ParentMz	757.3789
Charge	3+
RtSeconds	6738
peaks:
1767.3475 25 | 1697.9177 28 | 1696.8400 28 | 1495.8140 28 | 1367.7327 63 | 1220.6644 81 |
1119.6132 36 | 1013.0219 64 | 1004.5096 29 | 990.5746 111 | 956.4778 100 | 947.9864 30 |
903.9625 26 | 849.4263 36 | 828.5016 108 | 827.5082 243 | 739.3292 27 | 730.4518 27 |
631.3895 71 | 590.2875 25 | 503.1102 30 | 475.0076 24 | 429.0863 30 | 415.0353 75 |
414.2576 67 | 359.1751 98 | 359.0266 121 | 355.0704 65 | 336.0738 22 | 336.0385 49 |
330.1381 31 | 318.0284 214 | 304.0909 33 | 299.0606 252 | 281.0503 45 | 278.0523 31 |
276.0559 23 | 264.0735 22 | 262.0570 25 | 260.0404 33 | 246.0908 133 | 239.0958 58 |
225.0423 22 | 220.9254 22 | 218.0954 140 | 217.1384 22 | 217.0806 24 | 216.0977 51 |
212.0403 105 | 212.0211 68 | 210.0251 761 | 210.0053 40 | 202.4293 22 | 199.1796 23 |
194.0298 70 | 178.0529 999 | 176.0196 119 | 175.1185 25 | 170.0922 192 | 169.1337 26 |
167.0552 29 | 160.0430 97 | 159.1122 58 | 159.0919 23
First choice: NMLSQNSQFTEYPVSQLRK
How sure: 99%
Monoisotopic mass: 2269.1161 Da | Mass error: -0.5 ppm | Matched intensity: 24% | Protein match: Serine/threonine-protein kinase PITSLRE (Pitslre, Q9VPC0)
Ion assignments: 218.0954 a2, 246.0908 b2, 330.1381 internal-SQN, 359.1751 b3, 414.2576 y7++, 631.3895 y5, 730.4518 y6, 827.5082 y7, 903.9625 y15-H2O++, 956.4778 y16++, 990.5746 y8, 1004.5096 y17-NH3++, 1013.0219 y17++, 1119.6132 y9, 1220.6644 y10, 1367.7327 y11

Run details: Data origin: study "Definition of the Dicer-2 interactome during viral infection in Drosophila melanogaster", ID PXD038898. The specimen is from Drosophila melanogaster. The study maps in vivo protein partners of Dicer-2 in adult fruit flies by anti-GFP immunoprecipitation and mass spectrometry. Dicer-2 null flies complemented with wild-type, helicase-mutant or RNase III-mutant GFP::Dicer-2 were compared with control lines (wild-type and GFP-expressing) after mock (TRIS) or Drosophila C virus injection, in triplicate. Recorded for this sample: material: whole adult flies; extract: anti-GFP immunoprecipitate. Proteolysis was carried out with trypsin. Tandem mass spectra were obtained on Q Exactive.